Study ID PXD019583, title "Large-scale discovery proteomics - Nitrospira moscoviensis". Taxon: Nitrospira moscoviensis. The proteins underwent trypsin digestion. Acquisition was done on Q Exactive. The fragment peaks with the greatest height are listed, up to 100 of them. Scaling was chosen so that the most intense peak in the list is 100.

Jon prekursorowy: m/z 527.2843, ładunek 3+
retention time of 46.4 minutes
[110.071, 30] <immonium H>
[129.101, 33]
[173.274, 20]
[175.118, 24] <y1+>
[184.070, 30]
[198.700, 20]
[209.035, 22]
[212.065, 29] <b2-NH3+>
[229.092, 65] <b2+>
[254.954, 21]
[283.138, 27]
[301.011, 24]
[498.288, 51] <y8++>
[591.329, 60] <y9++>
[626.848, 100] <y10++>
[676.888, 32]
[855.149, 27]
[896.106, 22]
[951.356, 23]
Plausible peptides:
1) NNVAWTIAELHRR: highly likely
Modifications: none | Elemental formula: C69H110N24O19 | Precursor mass error: -4.3 ppm | Matched intensity: 54% | Bond coverage: 5 of 12 | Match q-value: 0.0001 | From protein: Putative helicase (NITMOv2_3787, A0A0K2GGT4) | Location: 539-551 | Species: Nitrospira moscoviensis